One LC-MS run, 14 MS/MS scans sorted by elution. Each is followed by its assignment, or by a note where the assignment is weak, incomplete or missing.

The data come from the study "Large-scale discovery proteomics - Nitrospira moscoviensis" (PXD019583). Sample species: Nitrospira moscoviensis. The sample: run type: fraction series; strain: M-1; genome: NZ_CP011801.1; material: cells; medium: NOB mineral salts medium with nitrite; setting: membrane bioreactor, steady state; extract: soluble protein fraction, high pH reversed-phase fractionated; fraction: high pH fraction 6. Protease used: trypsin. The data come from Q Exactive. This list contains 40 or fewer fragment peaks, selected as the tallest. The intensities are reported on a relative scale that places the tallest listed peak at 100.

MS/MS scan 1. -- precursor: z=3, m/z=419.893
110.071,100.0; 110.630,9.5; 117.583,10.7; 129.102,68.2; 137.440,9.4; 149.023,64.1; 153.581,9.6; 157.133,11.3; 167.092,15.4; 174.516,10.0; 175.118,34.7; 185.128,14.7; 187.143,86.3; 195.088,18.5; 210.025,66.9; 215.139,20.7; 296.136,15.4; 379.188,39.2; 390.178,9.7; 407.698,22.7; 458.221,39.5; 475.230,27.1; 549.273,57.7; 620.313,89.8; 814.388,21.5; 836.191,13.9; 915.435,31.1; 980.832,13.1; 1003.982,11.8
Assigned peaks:
175.118 y1
549.273 y4
620.313 y5
379.188 y6²⁺
814.388 y7
407.698 y7²⁺
915.435 y8
458.221 y8²⁺
475.230 y3-NH3
167.092 internal-GH-CO
187.143 internal-TL-CO
195.088 internal-GH
215.139 internal-TL
110.071 H immonium
Proposed peptide: KTLTGHAGW[+31.9898]VR (highly likely, 85%)
Mods: dioxidation on W9
Formula: C55H88N18O16
Cleavages seen: 6 of 10
Measured neutral mass: 1256.657 Da

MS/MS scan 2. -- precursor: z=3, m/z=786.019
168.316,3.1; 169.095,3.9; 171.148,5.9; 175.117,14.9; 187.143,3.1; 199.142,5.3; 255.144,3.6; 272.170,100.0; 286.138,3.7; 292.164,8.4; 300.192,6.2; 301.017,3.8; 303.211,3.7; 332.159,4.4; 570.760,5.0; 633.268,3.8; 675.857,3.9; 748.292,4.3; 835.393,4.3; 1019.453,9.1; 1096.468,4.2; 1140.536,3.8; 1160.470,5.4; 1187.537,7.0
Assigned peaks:
175.117 y1
272.170 y2
1019.453 y8
1187.537 y10
292.164 b2
255.144 y2-NH3
169.095 internal-PA
332.159 internal-PAY
633.268 internal-PAYWD
748.292 internal-PAYWDD
Proposed peptide: YKEFM[+15.9949]SATGHPAPAYWDDPR with an M+1 precursor (highly likely, 90%)
Mods: oxidation on M5
Formula: C107H147N27O32S
Cleavages seen: 5 of 19
Measured neutral mass: 2355.035 Da (M+1 peak)

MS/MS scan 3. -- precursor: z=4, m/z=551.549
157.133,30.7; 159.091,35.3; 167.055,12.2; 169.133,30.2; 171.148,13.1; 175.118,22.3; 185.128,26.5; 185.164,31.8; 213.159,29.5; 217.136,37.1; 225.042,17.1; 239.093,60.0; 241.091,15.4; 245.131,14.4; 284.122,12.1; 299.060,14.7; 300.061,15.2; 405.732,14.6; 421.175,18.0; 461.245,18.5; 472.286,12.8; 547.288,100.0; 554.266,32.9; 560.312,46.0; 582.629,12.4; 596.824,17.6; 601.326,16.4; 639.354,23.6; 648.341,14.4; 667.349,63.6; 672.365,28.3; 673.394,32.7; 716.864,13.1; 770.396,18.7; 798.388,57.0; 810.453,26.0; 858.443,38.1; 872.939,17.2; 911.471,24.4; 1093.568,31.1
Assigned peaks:
175.118 y1
461.245 y4
560.312 y5
673.394 y6
810.453 y7
405.732 y7²⁺
1093.568 y10
547.288 y10²⁺
596.824 y11²⁺
554.266 b5
667.349 b6
798.388 b7
911.471 b8
639.354 b12²⁺
770.396 a7
185.164 internal-LV-CO
213.159 internal-LV
217.136 internal-LM-CO
245.131 internal-LM
284.122 internal-PEG
Proposed peptide: RNPEGLMLVVPADHIVTGQR with an M+1 precursor (almost certain, 99%)
Mods: none
Formula: C95H160N30O28S
Cleavages seen: 12 of 19
Measured neutral mass: 2202.167 Da (M+1 peak)

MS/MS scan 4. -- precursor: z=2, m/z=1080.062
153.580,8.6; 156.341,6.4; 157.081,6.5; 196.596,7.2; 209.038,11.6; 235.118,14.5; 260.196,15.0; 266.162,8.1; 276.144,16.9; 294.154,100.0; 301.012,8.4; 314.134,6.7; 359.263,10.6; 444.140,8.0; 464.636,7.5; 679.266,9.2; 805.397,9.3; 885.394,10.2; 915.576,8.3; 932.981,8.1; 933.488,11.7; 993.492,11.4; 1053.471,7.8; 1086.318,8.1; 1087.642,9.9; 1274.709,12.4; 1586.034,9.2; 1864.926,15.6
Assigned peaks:
260.196 y2
359.263 y3
915.576 y8
1087.642 y10
1864.926 y17
932.981 y17²⁺
294.154 b3
885.394 b8
276.144 b3-H2O
1053.471 b10-H2O
266.162 a3
235.118 internal-HP
314.134 internal-PSE
933.488 y17²⁺ M+1
Proposed peptide: VGHPSEMFSVGDKVEVTVLK with an M+1 precursor (highly likely, 90%)
Mods: none
Formula: C96H156N24O30S
Cleavages seen: 6 of 19
Measured neutral mass: 2158.109 Da (M+1 peak)

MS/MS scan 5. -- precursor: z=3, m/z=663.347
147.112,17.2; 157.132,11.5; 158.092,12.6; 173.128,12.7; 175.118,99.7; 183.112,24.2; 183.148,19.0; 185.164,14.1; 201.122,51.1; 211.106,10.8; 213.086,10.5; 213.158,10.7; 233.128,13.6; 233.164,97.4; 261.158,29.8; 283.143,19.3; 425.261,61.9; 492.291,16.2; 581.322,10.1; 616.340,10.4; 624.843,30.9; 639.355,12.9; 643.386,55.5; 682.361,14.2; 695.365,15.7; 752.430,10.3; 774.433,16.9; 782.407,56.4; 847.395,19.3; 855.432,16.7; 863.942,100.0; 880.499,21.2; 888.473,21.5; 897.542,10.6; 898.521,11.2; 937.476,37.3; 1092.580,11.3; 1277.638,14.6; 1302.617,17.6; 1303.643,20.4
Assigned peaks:
175.118 y1
425.261 y3
639.355 y5
752.430 y6
880.499 y7
1092.580 y9
624.843 y10²⁺
682.361 y11²⁺
782.407 y13²⁺
863.942 y14²⁺
937.476 y15²⁺
261.158 b2
158.092 y1-NH3
855.432 y14-NH3²⁺
233.164 a2
173.128 internal-SI-CO
183.112 internal-SI-H2O
185.164 internal-IV-CO
201.122 internal-SI
213.086 internal-PD
213.158 internal-IV
Proposed peptide: IFYSIDRPDQIVDIHR with an M+1 precursor (almost certain, 99%)
Mods: none
Formula: C90H139N25O26
Cleavages seen: 11 of 15
Measured neutral mass: 1987.019 Da (M+1 peak)

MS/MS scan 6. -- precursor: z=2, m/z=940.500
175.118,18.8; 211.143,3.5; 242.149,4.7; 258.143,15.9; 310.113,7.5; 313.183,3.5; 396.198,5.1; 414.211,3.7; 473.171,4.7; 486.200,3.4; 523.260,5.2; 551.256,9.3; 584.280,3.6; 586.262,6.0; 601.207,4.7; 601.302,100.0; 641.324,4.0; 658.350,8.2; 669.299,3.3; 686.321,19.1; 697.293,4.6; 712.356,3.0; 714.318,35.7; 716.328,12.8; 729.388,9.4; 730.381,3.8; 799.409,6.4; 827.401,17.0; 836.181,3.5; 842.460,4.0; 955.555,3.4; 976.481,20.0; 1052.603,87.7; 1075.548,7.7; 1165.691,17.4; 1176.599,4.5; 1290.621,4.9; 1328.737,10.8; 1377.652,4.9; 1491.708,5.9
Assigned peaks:
175.118 y1
658.350 y6
729.388 y7
955.555 y9
1052.603 y10
1165.691 y11
242.149 b2
551.256 b5
714.318 b6
827.401 b7
641.324 y6-NH3
712.356 y7-NH3
697.293 b6-NH3
523.260 a5
686.321 a6
799.409 a7
211.143 internal-IP
310.113 internal-GDH
414.211 internal-HYI
Proposed peptide: LQGDHYIPIIAPIGTDR with an M+1 precursor (almost certain, 99%)
Mods: none
Formula: C85H135N23O25
Cleavages seen: 8 of 16
Measured neutral mass: 1878.985 Da (M+1 peak)

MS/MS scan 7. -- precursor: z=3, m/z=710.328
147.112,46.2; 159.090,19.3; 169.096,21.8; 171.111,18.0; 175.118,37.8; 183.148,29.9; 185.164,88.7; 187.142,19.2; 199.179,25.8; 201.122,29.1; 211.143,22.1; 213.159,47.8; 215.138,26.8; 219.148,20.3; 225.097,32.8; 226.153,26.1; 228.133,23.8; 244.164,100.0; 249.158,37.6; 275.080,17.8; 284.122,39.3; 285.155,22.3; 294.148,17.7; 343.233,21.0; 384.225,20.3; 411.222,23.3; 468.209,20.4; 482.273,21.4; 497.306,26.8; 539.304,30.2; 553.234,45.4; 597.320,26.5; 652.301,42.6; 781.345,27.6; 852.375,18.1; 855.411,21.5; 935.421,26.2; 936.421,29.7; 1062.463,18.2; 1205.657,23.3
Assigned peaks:
147.112 y1
294.148 y2
1062.463 y8
225.097 b2
553.234 b5
652.301 b6
781.345 b7
852.375 b8
343.233 y3-CH4SO
935.421 b9-H2O
468.209 b9-H2O²⁺
936.421 b9-H2O M+1
Proposed peptide: HSEQAVEATIAFC[+57.0215]NYIM[+15.9949]K with an M+1 precursor (highly likely, 90%)
Mods: carbamidomethylation on C13 and oxidation on M17
Formula: C92H142N24O30S2
Cleavages seen: 8 of 17
Measured neutral mass: 2127.962 Da (M+1 peak)

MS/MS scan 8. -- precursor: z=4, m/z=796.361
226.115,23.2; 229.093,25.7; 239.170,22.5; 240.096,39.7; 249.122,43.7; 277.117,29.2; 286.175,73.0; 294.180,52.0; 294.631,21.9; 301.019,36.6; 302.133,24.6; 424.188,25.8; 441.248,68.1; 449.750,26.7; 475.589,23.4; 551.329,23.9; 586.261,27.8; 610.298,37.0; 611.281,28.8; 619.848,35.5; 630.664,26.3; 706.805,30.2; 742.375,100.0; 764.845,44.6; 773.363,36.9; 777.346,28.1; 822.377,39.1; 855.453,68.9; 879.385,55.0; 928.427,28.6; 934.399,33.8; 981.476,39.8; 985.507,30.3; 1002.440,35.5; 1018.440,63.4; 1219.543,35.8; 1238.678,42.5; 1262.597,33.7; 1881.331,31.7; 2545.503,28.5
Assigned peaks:
294.180 y2
441.248 y3
742.375 y6
855.453 y7
1262.597 y10
424.188 b7²⁺
1219.543 b10
879.385 b15²⁺
1018.440 b17²⁺
302.133 internal-SDV
Proposed peptide: LDQHTDHC[+57.0215]LVHTGQN[+0.9840]YDYELSDVFFK (about even, 50%); or LDQHTDHC[+57.0215]LVHTGQNYDYELSDVFFK with an M+1 precursor (less likely, 25%); or LDQHTDHC[+57.0215]LVHTGQ[+0.9840]NYDYELSDVFFK (less likely, 10%)
Deamidation and a 13C precursor both add about 1 Da.
Measured neutral mass: 3181.415 Da

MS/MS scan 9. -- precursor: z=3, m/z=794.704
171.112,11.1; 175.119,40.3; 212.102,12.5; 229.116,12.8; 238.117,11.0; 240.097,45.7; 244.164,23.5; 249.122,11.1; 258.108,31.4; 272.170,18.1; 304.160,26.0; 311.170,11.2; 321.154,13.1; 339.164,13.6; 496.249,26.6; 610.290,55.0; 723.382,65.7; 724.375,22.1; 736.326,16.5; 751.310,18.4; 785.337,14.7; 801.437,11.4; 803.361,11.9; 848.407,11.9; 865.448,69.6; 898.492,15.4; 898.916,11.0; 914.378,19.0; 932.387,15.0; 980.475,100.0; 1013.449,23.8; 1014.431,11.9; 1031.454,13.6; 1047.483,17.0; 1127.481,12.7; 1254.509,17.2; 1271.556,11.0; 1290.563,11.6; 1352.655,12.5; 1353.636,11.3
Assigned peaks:
175.119 y1
496.249 y4
610.290 y5
723.382 y6
865.448 y8
980.475 y9
258.108 b2
932.387 b7
1031.454 b8
321.154 y2-NH3
240.097 b2-H2O
339.164 b3-H2O
751.310 b6-H2O
914.378 b7-H2O
1013.449 b8-H2O
1014.431 b8-NH3
1127.481 b9-H2O
171.112 internal-GI
229.116 internal-ID
Proposed peptide: EQVGW[+31.9898]HYVNSGIDAALNGTYR (about even, 40%)
Measured neutral mass: 2381.090 Da

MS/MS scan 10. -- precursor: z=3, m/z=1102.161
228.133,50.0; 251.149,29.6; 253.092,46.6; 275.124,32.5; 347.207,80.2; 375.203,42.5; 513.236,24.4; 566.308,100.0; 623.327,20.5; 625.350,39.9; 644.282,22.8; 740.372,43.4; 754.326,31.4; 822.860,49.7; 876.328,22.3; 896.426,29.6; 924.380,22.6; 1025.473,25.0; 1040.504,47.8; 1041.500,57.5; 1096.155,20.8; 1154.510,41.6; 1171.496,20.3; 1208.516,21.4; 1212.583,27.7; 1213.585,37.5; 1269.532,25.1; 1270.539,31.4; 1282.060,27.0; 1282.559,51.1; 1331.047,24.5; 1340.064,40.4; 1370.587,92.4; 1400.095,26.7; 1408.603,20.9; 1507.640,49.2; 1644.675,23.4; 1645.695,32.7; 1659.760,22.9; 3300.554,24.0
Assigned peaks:
566.308 y4
896.426 y7
1025.473 y8
513.236 y8²⁺
1154.510 y9
1269.532 y10
1370.587 y11
1507.640 y12
754.326 y12²⁺
1644.675 y13
822.860 y13²⁺
1208.516 y21²⁺
1282.060 y22²⁺
228.133 b3
375.203 b4
625.350 b6
740.372 b7
1171.496 y20-NH3²⁺
1331.047 y23-NH3²⁺
347.207 a4
251.149 internal-IH
253.092 internal-HD
275.124 internal-HH
1270.539 y10 M+1
1282.559 y22²⁺ M+1
Proposed peptide: VAGFIHDFGGNILDSDHHTDEETNDFLMR with an M+2 precursor (about even, 55%); or VAGFIHDFGGN[+0.9840]ILDSDHHTDEETNDFLMR with an M+1 precursor (less likely, 35%)
Deamidation and a 13C precursor both add about 1 Da.
Measured neutral mass: 3303.461 Da (M+2 peak)

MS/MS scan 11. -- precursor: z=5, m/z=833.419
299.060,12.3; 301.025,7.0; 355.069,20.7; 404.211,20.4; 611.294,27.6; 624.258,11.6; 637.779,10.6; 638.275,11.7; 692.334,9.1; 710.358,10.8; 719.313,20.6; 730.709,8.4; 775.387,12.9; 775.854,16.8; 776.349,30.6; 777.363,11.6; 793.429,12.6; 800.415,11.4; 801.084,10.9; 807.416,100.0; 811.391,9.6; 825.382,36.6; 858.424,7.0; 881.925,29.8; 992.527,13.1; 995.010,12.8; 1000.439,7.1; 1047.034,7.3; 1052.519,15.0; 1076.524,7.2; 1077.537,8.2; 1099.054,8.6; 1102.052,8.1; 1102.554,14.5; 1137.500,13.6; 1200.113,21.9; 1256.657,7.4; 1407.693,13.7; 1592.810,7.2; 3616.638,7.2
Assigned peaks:
611.294 y4
710.358 y5
807.416 y6
404.211 y6²⁺
992.527 y8
995.010 y17²⁺
1052.519 y18²⁺
1102.052 y19²⁺
1200.113 y21²⁺
800.415 y21³⁺
1256.657 y22²⁺
624.258 b5
1000.439 b8
1137.500 b9
637.779 b10²⁺
719.313 b11²⁺
775.854 b12²⁺
825.382 b13²⁺
881.925 b14²⁺
638.275 b10²⁺ M+1
776.349 b12²⁺ M+1
1102.554 y19²⁺ M+1
Proposed peptide: HELEDYVNHHYLVLPVVDNAGRPWSLDGKPVYC[+57.0215]LR with an M+2 precursor (highly likely, 90%)
Mods: carbamidomethylation on C33
Formula: C189H282N52O53S
Cleavages seen: 15 of 34
Measured neutral mass: 4162.059 Da (M+2 peak)

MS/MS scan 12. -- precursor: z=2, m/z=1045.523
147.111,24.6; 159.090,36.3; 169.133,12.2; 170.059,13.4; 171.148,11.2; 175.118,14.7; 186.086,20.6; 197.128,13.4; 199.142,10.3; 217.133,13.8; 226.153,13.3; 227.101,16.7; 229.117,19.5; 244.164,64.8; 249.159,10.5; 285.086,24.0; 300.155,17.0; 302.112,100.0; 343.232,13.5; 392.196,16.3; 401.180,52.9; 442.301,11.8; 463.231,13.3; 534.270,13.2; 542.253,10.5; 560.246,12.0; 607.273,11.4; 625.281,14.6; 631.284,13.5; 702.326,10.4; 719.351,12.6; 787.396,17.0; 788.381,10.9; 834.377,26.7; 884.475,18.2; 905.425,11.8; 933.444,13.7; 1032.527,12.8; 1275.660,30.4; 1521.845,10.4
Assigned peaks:
147.111 y1
244.164 y2
343.232 y3
442.301 y4
884.475 y9
1275.660 y12
302.112 b2
401.180 b3
226.153 y2-H2O
169.133 internal-VP-CO
171.148 internal-VV-CO
186.086 internal-AN
197.128 internal-VP
199.142 internal-VV
229.117 internal-VE
300.155 internal-VEA
392.196 internal-PFF
463.231 internal-PFFA
534.270 internal-PFFAA
159.090 W immonium
Proposed peptide: WDVVEANPFFAANADVVPK with an M+1 precursor (highly likely, 90%)
Mods: none
Formula: C98H141N23O28
Cleavages seen: 8 of 18
Measured neutral mass: 2089.031 Da (M+1 peak)

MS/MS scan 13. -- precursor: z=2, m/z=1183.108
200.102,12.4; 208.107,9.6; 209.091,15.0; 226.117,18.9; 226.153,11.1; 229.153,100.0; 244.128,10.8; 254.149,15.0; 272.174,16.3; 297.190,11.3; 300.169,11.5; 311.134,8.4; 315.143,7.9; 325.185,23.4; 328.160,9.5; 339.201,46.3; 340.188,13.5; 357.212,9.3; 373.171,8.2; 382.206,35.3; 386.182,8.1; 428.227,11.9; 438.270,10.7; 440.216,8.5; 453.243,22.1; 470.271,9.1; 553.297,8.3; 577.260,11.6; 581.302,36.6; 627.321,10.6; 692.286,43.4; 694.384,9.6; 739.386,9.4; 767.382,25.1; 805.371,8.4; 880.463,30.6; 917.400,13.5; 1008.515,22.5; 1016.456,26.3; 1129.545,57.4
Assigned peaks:
229.153 y2
357.212 y3
244.128 b2
373.171 b3
577.260 b5
692.286 b6
917.400 b9
1016.456 b10
1129.545 b11
339.201 y3-H2O
340.188 y3-NH3
226.117 b2-H2O
200.102 internal-QA
254.149 internal-PGV
272.174 internal-WI-CO
300.169 internal-WI
315.143 internal-QW
325.185 internal-PGAV
328.160 internal-QAQ
382.206 internal-PGVQ
386.182 internal-AQW
428.227 internal-QWI
438.270 internal-PGAVI
453.243 internal-PGVQA
581.302 internal-PGVQAQ
Proposed peptide: DKEGFDPGAVIPGVQAQWIQPL (highly likely, 90%)
Mods: none
Formula: C109H165N27O32
Cleavages seen: 9 of 21
Measured neutral mass: 2364.201 Da

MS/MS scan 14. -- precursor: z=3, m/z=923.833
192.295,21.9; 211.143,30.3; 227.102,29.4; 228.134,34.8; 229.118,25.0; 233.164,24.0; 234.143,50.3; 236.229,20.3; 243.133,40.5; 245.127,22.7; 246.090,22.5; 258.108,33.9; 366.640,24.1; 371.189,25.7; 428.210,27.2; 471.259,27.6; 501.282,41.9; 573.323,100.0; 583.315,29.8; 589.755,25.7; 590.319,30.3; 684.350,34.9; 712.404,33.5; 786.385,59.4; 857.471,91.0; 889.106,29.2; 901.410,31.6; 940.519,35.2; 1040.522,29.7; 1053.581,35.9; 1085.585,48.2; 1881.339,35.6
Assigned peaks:
234.143 y2
573.323 y5
857.471 y8
1085.585 y10
228.134 b3
428.210 b5
940.519 b10
1053.581 b11
684.350 y6-NH3
258.108 internal-GAE
371.189 internal-IEQ
Proposed peptide: VAGAELSQLAIEQLFIDLGVQPEISK with an M+1 precursor (more likely than not, 70%); or VAGAELSQLAIEQ[+0.9840]LFIDLGVQPEISK (less likely, 20%)
Deamidation and a 13C precursor both add about 1 Da.
Measured neutral mass: 2768.477 Da (M+1 peak)